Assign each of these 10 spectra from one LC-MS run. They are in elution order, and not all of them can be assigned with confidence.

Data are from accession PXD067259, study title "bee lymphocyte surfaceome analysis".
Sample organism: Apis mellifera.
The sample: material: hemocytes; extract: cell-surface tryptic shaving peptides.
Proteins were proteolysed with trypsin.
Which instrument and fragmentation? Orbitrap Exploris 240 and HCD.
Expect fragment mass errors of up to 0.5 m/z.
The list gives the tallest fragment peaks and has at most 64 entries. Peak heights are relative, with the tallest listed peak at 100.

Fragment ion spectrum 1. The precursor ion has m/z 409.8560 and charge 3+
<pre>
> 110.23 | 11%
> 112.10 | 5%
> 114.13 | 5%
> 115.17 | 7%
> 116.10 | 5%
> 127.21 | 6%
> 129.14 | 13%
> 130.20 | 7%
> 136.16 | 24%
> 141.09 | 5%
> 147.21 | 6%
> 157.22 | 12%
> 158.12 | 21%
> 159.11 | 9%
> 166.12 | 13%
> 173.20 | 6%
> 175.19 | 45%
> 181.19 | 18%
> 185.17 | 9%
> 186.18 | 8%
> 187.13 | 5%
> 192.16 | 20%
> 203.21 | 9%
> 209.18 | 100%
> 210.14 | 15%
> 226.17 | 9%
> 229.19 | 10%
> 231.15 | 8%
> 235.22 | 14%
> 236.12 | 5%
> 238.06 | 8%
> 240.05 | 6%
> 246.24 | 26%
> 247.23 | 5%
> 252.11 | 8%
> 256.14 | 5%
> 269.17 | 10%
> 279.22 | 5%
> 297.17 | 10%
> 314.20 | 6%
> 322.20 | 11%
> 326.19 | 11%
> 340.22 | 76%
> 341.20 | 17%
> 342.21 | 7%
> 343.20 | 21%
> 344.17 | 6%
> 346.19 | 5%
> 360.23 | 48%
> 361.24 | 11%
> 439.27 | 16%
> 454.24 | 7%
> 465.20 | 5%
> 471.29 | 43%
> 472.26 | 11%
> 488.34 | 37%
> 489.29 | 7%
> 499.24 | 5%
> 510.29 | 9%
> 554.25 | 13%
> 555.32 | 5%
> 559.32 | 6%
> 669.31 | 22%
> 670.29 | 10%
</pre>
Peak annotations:
175.19,y1
246.24,y2
360.23,y3
488.34,y4
559.32,y5
510.29,y9²⁺
209.18,b2
340.22,b3
439.27,b4
554.25,b5
669.31,b6
157.22,y1-H2O
158.12,y1-NH3
229.19,y2-NH3
343.20,y3-NH3
471.29,y4-NH3
322.20,b3-H2O
326.19,b6-H2O²⁺
181.19,a2
110.23,imm(H)
361.24,y3 iso1
472.26,y4-NH3 iso1
489.29,y4 iso1
555.32,b5 iso1
670.29,b6 iso1
Proposed sequence: AHMVDDAQNAR (high)
Calculated monoisotopic mass: 1226.5462 Da; Precursor error: -0.0 ppm; Source protein: Heterogeneous nuclear ribonucleoprotein A1, A2/B1 homolog isoform X1 (552027, A0A7M7GPH2); Measured neutral mass: 1226.546 Da

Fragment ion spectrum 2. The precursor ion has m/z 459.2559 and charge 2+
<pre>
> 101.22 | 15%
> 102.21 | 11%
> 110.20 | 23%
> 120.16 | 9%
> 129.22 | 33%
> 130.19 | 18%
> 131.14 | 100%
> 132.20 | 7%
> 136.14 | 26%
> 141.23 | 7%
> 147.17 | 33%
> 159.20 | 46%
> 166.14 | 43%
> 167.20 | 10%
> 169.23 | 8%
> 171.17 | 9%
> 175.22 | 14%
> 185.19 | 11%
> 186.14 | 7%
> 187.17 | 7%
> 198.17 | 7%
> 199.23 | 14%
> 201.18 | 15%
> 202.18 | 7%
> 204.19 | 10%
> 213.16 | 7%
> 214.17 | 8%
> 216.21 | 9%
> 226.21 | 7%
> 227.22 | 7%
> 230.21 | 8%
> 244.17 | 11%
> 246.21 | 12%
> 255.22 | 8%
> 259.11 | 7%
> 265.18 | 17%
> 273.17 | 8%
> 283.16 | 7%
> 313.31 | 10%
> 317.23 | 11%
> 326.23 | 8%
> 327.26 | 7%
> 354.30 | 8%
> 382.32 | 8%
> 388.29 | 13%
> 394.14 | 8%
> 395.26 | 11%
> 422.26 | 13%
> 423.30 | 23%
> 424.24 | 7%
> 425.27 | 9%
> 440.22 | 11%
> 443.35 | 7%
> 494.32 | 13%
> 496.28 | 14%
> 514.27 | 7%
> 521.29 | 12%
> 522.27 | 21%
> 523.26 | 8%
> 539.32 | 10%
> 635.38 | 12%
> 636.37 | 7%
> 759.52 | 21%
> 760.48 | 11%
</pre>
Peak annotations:
147.17,y1
246.21,y2
317.23,y3
388.29,y4
230.21,y5²⁺
759.52,y9
159.20,b2
216.21,b3
273.17,b4
129.22,y1-H2O
141.23,b2-H2O
198.17,b3-H2O
255.22,b4-H2O
131.14,a2
760.48,y9 iso1
Proposed sequence: SAGGSVAAAVK (high)
Calculated monoisotopic mass: 916.4978 Da; Precursor error: -0.6 ppm; Source protein: Histone deacetylase (411503, A0A7M7R7X7); Measured neutral mass: 916.497 Da

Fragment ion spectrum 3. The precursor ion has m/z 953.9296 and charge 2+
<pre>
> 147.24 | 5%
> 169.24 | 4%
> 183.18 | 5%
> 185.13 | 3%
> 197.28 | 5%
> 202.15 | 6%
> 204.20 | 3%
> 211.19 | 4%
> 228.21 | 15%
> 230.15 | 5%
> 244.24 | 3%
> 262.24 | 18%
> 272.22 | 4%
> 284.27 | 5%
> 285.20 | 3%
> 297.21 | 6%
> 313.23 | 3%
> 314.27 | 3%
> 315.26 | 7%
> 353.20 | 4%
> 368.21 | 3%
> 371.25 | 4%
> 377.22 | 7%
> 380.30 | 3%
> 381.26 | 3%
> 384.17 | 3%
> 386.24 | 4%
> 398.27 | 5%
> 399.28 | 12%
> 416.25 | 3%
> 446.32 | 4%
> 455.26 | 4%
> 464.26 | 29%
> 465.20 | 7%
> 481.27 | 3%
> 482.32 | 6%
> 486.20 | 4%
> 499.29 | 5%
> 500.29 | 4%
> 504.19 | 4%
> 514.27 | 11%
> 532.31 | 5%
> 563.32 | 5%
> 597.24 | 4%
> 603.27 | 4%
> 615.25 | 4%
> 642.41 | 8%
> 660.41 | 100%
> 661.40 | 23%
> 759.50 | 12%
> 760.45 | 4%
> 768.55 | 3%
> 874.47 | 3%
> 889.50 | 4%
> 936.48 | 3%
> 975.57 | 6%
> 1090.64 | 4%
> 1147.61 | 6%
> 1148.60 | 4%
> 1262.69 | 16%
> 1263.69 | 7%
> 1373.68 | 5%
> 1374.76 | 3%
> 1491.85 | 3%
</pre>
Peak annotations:
147.24,y1
262.24,y2
377.22,y3
464.26,y4
563.32,y5
660.41,y6
759.50,y7
874.47,y8
975.57,y9
1090.64,y10
1147.61,y11
1262.69,y12
1491.85,y14
228.21,b2
315.26,b3
416.25,b4
760.45,b7
1148.60,b11
244.24,y2-H2O
446.32,y4-H2O
642.41,y6-H2O
1373.68,y13-NH3
211.19,b2-NH3
297.21,b3-H2O
398.27,b4-H2O
399.28,b4-NH3
499.29,b5-H2O
465.20,y4 iso1
661.40,y6 iso1
1263.69,y12 iso1
1374.76,y13-NH3 iso1
Proposed sequence: LNSTTQN(deam)GDTDVPVSDDK (high)
Calculated monoisotopic mass: 1905.8440 Da; Precursor error: +0.4 ppm; Source protein: Enolase-phosphatase E1 (LOC411809, A0A7M7L4F2); Measured neutral mass: 1905.845 Da

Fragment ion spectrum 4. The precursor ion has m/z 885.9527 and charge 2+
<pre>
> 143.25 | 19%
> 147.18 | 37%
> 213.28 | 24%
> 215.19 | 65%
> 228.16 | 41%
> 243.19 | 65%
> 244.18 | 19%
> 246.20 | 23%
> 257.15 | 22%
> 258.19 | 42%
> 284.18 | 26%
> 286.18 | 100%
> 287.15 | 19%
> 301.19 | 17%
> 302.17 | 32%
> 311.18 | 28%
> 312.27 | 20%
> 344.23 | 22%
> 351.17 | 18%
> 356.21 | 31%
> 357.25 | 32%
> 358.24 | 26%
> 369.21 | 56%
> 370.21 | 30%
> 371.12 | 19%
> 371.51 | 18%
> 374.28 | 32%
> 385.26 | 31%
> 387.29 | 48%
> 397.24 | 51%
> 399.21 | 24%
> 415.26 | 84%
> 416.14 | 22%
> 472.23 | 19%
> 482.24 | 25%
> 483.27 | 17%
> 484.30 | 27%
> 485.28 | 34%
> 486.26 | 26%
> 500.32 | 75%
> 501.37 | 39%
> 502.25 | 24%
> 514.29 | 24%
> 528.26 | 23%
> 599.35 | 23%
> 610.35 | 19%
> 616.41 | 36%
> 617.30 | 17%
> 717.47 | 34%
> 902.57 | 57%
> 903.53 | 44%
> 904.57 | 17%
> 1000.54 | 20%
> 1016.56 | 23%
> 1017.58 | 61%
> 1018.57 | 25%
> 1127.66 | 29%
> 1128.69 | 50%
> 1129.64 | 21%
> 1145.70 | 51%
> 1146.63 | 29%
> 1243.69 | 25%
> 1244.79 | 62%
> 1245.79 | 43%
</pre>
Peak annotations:
147.18,y1
246.20,y2
374.28,y3
616.41,y5
717.47,y6
902.57,y8
1016.56,y9
1243.69,y11
243.19,b2
358.24,b3
415.26,b4
528.26,b5
228.16,y2-H2O
356.21,y3-H2O
484.30,y4-H2O
397.24,b4-H2O
610.35,b6-NH3
215.19,a2
387.29,a4
599.35,y5-NH3 or a6
1127.66,a11 or y10-NH3
416.14,b4 iso1
617.30,y5 iso1
Proposed sequence: LEN(deam)GIVQNGQTNQQVK (medium) / LENGIVQN(deam)GQTNQQVK (very low)
Source protein: Glutamic acid-rich protein-like (LOC113218556, A0A7M7MK91); Measured neutral mass: 1769.891 Da

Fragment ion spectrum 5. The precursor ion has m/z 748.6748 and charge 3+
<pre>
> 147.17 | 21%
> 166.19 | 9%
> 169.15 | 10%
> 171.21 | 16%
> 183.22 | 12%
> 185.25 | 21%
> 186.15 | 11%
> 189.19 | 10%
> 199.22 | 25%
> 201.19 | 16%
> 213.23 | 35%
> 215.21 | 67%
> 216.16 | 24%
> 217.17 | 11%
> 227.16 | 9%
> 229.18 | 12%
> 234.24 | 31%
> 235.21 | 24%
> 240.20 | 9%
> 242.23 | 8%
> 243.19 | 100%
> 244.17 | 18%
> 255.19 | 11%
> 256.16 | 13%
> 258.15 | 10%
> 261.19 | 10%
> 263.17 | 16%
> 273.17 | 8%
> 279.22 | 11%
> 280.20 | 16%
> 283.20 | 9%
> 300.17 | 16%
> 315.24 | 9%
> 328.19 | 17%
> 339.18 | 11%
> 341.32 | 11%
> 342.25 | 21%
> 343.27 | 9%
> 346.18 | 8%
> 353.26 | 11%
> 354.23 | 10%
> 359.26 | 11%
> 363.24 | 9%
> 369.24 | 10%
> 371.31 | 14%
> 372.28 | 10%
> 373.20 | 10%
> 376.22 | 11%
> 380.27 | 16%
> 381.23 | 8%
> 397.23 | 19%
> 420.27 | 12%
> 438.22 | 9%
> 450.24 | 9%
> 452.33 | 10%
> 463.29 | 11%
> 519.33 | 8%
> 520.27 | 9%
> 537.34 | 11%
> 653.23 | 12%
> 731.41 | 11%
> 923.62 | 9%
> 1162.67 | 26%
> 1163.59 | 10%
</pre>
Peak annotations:
147.17,y1
234.24,y2
397.23,y3
199.22,y3²⁺
1162.67,y10
243.19,b2
342.25,b3
380.27,y3-NH3
215.21,a2
1163.59,y10 iso1
Proposed sequence: LEVYGGGQYDPTHSDDIYSK (medium)
Measured neutral mass: 2243.003 Da

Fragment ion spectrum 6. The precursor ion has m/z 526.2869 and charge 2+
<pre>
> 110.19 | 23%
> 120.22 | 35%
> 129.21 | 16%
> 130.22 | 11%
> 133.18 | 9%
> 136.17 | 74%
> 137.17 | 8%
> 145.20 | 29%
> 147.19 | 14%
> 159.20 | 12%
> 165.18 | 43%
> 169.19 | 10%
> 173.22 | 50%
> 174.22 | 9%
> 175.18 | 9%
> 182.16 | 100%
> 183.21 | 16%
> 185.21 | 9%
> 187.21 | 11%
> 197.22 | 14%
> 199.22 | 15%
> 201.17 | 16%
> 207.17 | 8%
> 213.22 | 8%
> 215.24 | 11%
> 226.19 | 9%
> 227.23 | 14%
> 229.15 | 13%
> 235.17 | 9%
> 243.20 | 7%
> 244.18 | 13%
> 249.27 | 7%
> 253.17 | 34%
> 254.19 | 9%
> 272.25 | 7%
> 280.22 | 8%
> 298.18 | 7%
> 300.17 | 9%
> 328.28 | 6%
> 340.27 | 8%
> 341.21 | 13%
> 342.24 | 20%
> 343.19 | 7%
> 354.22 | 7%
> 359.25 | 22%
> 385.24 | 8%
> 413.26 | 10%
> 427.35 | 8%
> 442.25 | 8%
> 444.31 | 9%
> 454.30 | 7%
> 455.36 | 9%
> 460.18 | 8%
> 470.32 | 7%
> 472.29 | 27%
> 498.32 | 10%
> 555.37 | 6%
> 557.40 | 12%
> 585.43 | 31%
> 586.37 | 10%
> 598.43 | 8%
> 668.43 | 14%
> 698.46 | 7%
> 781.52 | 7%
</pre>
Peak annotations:
182.16,y1
253.17,y2
354.22,y3
244.18,b2
359.25,b3
472.29,b4
585.43,b5
698.46,b6
235.17,y2-H2O
226.19,b2-H2O
227.23,b2-NH3
341.21,b3-H2O
342.24,b3-NH3
454.30,b4-H2O
455.36,b4-NH3
781.52,b7-H2O
444.31,a4
557.40,a5
136.17,imm(Y)
586.37,b5 iso1
Proposed sequence: DKDILITAY (high)
Calculated monoisotopic mass: 1050.5597 Da; Precursor error: -0.5 ppm; Source protein: Aldose reductase (551968, A0A7M7RB96); Measured neutral mass: 1050.559 Da

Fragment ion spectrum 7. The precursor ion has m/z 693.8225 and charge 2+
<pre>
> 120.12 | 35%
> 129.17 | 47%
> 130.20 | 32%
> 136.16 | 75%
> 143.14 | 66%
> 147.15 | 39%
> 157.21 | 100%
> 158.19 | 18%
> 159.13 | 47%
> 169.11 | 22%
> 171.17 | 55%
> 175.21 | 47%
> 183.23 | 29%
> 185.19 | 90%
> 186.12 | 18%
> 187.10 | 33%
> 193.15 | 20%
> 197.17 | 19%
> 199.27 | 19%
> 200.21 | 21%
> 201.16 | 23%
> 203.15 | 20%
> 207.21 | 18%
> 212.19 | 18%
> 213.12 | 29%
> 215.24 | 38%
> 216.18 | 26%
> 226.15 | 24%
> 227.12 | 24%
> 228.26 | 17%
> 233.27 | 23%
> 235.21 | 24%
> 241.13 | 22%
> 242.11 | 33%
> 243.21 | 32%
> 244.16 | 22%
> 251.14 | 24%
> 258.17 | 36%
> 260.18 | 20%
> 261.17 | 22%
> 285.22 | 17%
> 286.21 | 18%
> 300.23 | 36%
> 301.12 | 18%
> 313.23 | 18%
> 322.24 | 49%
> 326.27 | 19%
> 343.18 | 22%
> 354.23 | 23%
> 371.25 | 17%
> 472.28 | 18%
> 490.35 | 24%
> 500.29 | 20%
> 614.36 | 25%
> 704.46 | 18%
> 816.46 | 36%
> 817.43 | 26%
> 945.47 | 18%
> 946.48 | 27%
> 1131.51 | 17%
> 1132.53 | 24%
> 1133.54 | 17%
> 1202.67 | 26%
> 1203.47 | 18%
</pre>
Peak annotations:
175.21,y1
322.24,y2
614.36,y4
816.46,y6
945.47,y7
1131.51,y9
1202.67,y10
185.19,b2
313.23,b4
157.21,a2
285.22,a4
120.12,imm(F)
136.16,imm(Y)
1203.47,y10 iso1
Proposed sequence: ALAGEEMAYEFR (high)
Calculated monoisotopic mass: 1385.6286 Da; Precursor error: +1.4 ppm; Source protein: Phosphate carrier protein, mitochondrial (PiC, A0A7M7R8K0); Measured neutral mass: 1385.630 Da

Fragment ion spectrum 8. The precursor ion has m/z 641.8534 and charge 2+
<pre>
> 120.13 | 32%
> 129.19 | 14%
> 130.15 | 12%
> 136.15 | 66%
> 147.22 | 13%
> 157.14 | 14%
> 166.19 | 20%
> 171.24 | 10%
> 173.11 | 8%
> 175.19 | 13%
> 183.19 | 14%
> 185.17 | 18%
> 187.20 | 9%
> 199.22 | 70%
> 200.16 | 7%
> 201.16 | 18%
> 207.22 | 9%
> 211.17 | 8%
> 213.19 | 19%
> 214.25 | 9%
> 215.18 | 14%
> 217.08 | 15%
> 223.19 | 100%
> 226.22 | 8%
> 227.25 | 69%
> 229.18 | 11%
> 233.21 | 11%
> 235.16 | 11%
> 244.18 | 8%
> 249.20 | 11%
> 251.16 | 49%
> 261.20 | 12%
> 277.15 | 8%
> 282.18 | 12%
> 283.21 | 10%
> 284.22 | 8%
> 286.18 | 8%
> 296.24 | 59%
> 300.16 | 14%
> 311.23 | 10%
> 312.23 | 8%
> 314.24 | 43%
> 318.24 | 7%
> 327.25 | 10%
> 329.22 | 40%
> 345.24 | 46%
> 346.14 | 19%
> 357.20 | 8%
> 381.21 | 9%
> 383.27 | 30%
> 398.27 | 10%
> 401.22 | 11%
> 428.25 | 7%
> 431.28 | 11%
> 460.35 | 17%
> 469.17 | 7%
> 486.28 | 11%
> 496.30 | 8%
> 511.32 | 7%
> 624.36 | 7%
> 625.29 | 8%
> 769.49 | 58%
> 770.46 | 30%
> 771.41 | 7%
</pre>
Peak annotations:
175.19,y1
345.24,y3
460.35,y4
769.49,y7
185.17,b2
300.16,b3
401.22,b4
327.25,y3-H2O
282.18,b3-H2O
383.27,b4-H2O
496.30,b5-H2O
486.28,a5
157.14,a2 or y1-H2O
770.46,y7 iso1
Proposed sequence: SPDTLPIVN(deam)GIR (fairly high)
Calculated monoisotopic mass: 1281.6929 Da; Precursor error: -0.5 ppm; Source protein: Basement membrane-specific heparan sulfate proteoglycan core protein isoform X32 (LOC409722, A0A7M7MMJ1); Measured neutral mass: 1281.692 Da

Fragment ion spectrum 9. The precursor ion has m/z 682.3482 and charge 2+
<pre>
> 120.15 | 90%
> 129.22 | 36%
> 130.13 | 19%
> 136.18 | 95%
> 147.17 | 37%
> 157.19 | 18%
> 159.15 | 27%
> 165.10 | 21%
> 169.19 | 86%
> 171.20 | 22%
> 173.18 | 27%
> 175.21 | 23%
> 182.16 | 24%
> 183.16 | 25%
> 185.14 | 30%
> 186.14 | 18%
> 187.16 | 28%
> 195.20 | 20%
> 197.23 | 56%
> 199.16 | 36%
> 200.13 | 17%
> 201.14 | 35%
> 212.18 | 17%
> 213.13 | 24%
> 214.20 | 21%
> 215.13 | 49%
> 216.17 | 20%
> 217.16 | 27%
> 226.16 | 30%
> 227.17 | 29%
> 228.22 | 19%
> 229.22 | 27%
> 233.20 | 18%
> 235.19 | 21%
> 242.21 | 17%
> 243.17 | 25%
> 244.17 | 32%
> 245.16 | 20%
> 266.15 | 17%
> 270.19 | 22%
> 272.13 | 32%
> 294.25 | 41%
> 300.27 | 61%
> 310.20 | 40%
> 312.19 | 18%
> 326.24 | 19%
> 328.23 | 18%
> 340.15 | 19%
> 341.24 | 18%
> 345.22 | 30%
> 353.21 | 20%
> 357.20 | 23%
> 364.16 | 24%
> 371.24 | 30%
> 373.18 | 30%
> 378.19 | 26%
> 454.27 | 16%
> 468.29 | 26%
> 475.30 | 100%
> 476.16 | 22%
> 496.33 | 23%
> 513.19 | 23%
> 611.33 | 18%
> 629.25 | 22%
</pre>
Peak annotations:
182.16,y1
378.19,y3
475.30,y4
244.17,b2
345.22,b3
629.25,b6
226.16,b2-H2O
328.23,b3-NH3
513.19,b5-NH3
611.33,b6-H2O
120.15,imm(F)
136.18,imm(Y)
476.16,y4 iso1
Proposed sequence: QDTQGVIFPPVY (high)
Calculated monoisotopic mass: 1362.6820 Da; Precursor error: -0.1 ppm; Source protein: Hexamerin 110 (hex110, A7XZB1); Measured neutral mass: 1362.682 Da

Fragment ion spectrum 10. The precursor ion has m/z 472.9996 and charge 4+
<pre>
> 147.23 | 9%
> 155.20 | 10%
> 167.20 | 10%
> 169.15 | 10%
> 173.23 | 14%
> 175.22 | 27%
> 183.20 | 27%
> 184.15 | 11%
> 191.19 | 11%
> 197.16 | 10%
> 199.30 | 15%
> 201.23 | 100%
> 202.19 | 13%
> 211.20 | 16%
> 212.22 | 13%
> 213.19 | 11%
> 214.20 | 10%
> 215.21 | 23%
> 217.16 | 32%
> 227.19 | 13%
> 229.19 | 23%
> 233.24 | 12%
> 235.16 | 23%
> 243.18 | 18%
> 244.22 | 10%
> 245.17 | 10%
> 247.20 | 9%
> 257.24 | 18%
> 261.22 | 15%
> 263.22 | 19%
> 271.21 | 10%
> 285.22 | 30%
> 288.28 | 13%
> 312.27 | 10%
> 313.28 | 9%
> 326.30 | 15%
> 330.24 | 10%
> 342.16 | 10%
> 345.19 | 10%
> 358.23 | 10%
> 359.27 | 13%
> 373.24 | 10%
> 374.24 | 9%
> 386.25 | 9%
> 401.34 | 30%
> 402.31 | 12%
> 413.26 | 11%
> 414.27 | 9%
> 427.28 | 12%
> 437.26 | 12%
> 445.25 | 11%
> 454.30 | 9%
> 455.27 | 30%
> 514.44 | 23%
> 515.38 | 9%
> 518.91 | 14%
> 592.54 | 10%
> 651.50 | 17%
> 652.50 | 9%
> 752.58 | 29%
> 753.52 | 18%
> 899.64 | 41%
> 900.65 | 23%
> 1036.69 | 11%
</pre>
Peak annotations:
175.22,y1
288.28,y2
401.34,y3
201.23,y3²⁺
514.44,y4
651.50,y5
326.30,y5²⁺
752.58,y6
899.64,y7
1036.69,y8
518.91,y8²⁺
592.54,y9²⁺
263.22,b2
271.21,y2-NH3
245.17,b2-H2O
358.23,b3-H2O
235.16,a2
515.38,y4 iso1
652.50,y5 iso1
753.52,y6 iso1
900.65,y7 iso1
Proposed sequence: FDLEAEFHFTHIIIR with an M+1 precursor (high)
Calculated monoisotopic mass: 1886.9679 Da; Source protein: Laminin subunit beta-2 (LOC726736, A0A7M7H5U2); Measured neutral mass: 1887.969 Da (M+1 peak)